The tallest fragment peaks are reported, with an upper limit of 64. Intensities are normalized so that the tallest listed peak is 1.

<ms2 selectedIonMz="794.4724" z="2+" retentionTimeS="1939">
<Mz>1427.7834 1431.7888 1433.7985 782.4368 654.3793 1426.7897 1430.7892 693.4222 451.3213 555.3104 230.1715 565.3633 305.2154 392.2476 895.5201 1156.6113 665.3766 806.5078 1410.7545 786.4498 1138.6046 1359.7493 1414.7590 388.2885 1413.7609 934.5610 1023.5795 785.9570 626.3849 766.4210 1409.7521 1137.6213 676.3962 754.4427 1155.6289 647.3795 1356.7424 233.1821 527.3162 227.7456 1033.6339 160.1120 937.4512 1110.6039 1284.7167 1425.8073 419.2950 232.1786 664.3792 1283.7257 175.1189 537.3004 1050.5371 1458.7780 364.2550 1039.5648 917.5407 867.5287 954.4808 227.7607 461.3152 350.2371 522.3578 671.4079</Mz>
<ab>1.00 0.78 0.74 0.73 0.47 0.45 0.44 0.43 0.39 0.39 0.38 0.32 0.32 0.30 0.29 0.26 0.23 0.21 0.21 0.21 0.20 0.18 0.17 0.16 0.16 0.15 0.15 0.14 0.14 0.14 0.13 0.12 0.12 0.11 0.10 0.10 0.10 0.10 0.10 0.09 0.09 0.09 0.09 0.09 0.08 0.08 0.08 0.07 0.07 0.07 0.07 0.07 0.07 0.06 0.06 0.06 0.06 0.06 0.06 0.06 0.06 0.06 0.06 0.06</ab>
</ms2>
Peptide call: [+304.2071]-SYVQIQNK[+304.2071]
ID confidence: 99%
PTMs: a TMTpro tag on the N-terminus and a TMTpro tag on K8
Molecular formula: C59[13C]14H120N14[15N]4O20
Monoisotopic mass: 1586.9277 Da
Cleavages seen: 7 of 7
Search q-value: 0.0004
Protein match: Nuclear exosome regulator NRDE2 (NRDE2, Q9H7Z3)
Location: 1003-1010
Species: Homo sapiens
Observed mass: 1586.930 Da
Order taken from the database: none
Identified fragments:
451.3213: y1 +K[+304.2071]
565.3633: y2 +N
693.4222: y3 +Q
806.5078: y4 +I
934.5610: y5 +Q
1033.6339: y6 +V
392.2476: b1 +[+304.2071]-S
555.3104: b2 +Y
654.3793: b3 +V
782.4368: b4 +Q
895.5201: b5 +I
1023.5795: b6 +Q
1137.6213: b7 +N
676.3962: y3-17
917.5407: y5-17
537.3004: b2-18
364.2550: a1
527.3162: a2
626.3849: a3
754.4427: a4
867.5287: a5
785.9570: prec-17^2
305.2154: whole tag

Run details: The sample was obtained from Homo sapiens. Sample details: material: cells. Digest: trypsin. The experiment used HCD for fragmentation.